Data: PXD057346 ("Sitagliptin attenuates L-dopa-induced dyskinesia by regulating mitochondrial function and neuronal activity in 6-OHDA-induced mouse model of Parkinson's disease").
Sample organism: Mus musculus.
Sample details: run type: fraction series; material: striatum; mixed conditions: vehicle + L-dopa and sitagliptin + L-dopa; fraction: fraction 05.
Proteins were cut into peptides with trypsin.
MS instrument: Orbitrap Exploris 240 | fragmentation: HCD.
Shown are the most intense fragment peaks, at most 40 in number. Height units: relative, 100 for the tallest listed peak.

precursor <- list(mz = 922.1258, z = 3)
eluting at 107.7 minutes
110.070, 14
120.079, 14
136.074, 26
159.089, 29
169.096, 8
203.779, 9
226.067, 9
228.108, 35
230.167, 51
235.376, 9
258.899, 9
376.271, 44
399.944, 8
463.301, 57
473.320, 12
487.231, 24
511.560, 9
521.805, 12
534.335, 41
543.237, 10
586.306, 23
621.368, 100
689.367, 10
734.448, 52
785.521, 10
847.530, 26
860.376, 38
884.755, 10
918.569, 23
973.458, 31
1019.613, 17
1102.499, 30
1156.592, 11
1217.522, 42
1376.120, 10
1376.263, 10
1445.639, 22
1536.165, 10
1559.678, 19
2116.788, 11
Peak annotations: {"y1 +K(+229.16)": 376.271, "y2 +S": 463.301, "y3 +A": 534.335, "y4 +S": 621.368, "y5 +I": 734.448, "y6 +L": 847.530, "y7 +A": 918.569, "y8 +T": 1019.613, "b4": 586.306, "b6 +C(+57.02)N": 860.376, "b7 +L": 973.458, "b8 +E": 1102.499, "b9 +D": 1217.522, "b11 +LD": 1445.639, "b12 +N": 1559.678, "immonium W": 159.089, "whole tag": 230.167}
Interpretation: (+229.16)-NGANC(+57.02)NLEDLDNWTALISASK(+229.16)
Assignment confidence: 99%
Not ruled out: n/a
Mods: a TMT 6/10/11-plex tag on the N-terminus, carbamidomethylation on C5 and a TMT 6/10/11-plex tag on K21
Intensity explained: 69%
Backbone bonds with an ion: 15 of 20
Taxon: Mus musculus
Residues the ladder does not order: N1-N4, C5-N6, L10-D11